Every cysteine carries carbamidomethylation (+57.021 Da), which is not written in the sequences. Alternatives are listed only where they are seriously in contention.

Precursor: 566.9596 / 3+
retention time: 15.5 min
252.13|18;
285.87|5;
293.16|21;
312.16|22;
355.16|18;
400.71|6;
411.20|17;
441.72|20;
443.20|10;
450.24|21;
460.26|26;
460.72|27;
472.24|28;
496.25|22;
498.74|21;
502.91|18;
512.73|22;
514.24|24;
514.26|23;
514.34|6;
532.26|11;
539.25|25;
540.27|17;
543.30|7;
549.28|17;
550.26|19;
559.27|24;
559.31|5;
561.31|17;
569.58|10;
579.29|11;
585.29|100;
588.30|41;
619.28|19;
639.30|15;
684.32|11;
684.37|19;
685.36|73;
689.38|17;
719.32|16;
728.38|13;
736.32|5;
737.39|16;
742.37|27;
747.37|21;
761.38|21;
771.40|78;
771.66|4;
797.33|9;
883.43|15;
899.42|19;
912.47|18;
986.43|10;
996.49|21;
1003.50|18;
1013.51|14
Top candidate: KSLEEVNQSVATEHK
Match probability: 0.99
PTMs: none; Precursor mass error: -0.9 ppm; Cleavages seen: 7 of 14; Species: Flavobacterium johnsoniae; Measured neutral mass: 1697.857 Da; Stretches of unproven order: K1-S2, L3-V6, T12-K15
Fragment assignments:
252.13|18 n/a;
285.87|5 n/a;
293.16|21 y5^2;
312.16|22 n/a;
355.16|18 n/a;
400.71|6 b7^2;
411.20|17 n/a;
441.72|20 y8-17^2;
443.20|10 n/a;
450.24|21 y8^2;
460.26|26 n/a;
460.72|27 n/a;
472.24|28 n/a;
496.25|22 y4-18;
498.74|21 y9-17^2;
502.91|18 n/a;
512.73|22 n/a;
514.24|24 n/a;
514.26|23 y4;
514.34|6 n/a;
532.26|11 n/a;
539.25|25 n/a;
540.27|17 n/a;
543.30|7 n/a;
549.28|17 b10-17^2;
550.26|19 n/a;
559.27|24 n/a;
559.31|5 n/a;
561.31|17 n/a;
569.58|10 n/a;
579.29|11 n/a;
585.29|100 y5;
588.30|41 n/a;
619.28|19 n/a;
639.30|15 n/a;
684.32|11 n/a;
684.37|19 y6;
685.36|73 n/a;
689.38|17 n/a;
719.32|16 n/a;
728.38|13 n/a;
736.32|5 n/a;
737.39|16 n/a;
742.37|27 y13^2;
747.37|21 n/a;
761.38|21 n/a;
771.40|78 y7;
771.66|4 n/a;
797.33|9 n/a;
883.43|15 n/a;
899.42|19 n/a;
912.47|18 n/a;
986.43|10 n/a;
996.49|21 y9-17;
1003.50|18 n/a;
1013.51|14 y9

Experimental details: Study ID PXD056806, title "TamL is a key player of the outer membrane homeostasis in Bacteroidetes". Taxon: Flavobacterium johnsoniae. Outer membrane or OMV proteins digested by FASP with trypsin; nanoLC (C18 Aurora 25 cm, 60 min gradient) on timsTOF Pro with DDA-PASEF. Recorded for this sample: medium: CYE medium. Protein digestion was performed with trypsin. The spectra were recorded on timsTOF Pro.